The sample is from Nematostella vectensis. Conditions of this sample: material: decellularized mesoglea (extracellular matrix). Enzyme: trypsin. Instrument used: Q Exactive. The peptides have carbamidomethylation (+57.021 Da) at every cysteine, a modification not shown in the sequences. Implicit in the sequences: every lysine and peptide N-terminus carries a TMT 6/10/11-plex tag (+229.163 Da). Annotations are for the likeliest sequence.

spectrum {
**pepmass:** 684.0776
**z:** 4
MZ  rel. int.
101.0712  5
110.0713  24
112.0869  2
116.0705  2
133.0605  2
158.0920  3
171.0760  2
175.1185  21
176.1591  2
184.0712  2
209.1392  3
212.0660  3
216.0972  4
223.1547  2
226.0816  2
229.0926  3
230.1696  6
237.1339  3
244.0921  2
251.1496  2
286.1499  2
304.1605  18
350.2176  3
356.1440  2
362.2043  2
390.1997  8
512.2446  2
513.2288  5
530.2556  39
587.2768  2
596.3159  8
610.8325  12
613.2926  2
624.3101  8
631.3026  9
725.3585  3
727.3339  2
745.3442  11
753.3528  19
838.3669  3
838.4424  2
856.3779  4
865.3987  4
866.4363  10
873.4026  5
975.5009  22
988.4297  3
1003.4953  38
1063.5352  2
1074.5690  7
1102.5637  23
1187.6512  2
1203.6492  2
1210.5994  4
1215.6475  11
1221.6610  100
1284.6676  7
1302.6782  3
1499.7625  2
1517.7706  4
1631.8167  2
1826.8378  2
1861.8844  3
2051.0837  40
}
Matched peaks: 175.1185 [y1 +R] | 304.1605 [y2 +E] | 530.2556 [y4 +PE] | 631.3026 [y5 +T] | 745.3442 [y6 +N] | 873.4026 [y7 +Q] | 988.4297 [y8 +D] | 390.1997 [b1 +C] | 624.3101 [b3 +PH] | 753.3528 [b4 +E] | 866.4363 [b5 +L] | 1003.4953 [b6 +H] | 1102.5637 [b7 +V] | 1215.6475 [b8 +L] | 1302.6782 [b9 +S] | 1517.7706 [b11 +TN] | 1631.8167 [b12 +N] | 158.0920 [y1-NH3] | 286.1499 [y2-H2O] | 512.2446 [y4-H2O] | 513.2288 [y4-NH3] | 613.2926 [y5-H2O] | 727.3339 [y6-H2O] | 856.3779 [y7-NH3] | 1284.6676 [b9-H2O] | 1499.7625 [b11-H2O] | 362.2043 [a1] | 596.3159 [a3] | 725.3585 [a4] | 838.4424 [a5] | 975.5009 [a6] | 1074.5690 [a7] | 1187.6512 [a8] | 209.1392 [int HV-CO] | 216.0972 [int TN] | 223.1547 [int LH-CO] | 229.0926 [int NN] | 237.1339 [int HV] | 244.0921 [int DQ] | 251.1496 [int LH] | 350.2176 [int LHV] | 356.1440 [int PEE] | 101.0712 [imm. Q] | 110.0713 [imm. H] | 112.0869 [imm. R-NH3] | 230.1696 [cleaved tag]
Assignment: CPHELHVLSTNNNDQNTPEER
Probability: 99%
Mods: only the fixed ones | Molecular formula: C109[13C]4H178N35[15N]O41S | Calculated monoisotopic mass: 2732.2775 Da | Error: +1.4 ppm | Explained intensity: 66% | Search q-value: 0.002